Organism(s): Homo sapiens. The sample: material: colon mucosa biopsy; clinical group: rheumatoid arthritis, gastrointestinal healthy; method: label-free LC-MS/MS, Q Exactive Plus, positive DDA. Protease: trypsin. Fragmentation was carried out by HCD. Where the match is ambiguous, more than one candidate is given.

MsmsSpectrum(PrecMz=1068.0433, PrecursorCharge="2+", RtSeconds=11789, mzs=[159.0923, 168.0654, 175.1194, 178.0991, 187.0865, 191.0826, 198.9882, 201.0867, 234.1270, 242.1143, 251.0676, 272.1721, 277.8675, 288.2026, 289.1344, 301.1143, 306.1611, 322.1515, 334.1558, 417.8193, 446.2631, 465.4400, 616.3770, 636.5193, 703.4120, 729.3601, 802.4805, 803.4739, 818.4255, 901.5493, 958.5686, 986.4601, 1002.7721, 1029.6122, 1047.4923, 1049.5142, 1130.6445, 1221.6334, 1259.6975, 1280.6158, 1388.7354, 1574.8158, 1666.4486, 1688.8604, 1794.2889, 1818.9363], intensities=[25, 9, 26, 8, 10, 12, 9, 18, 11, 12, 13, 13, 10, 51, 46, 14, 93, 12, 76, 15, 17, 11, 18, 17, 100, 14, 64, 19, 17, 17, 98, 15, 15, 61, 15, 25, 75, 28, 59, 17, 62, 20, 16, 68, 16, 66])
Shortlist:
#1 WFLN[Deamidated]GQEETAGVVSTNLIR: 0.60
#2 WFLNGQ[Deamidated]EETAGVVSTNLIR: 0.35
Localization is not certain.
Source protein: HLA class II histocompatibility antigen, DP beta 1 chain (HLA-DPB1, P04440); Organism: Homo sapiens; Measured neutral mass: 2134.072 Da
Peak identities (top candidate): 703.4120: y6, 958.5686: y9, 306.1611: a2, 334.1558: b2, 1130.6445: y11, 1688.8604: y16, 802.4805: y7, 1388.7354: y13, 1029.6122: y10, 1259.6975: y12, 288.2026: y2, 175.1194: y1, 159.0923: imm(W), 616.3770: y5, 901.5493: y8, 301.1143: int(N[Deamidated]GQ)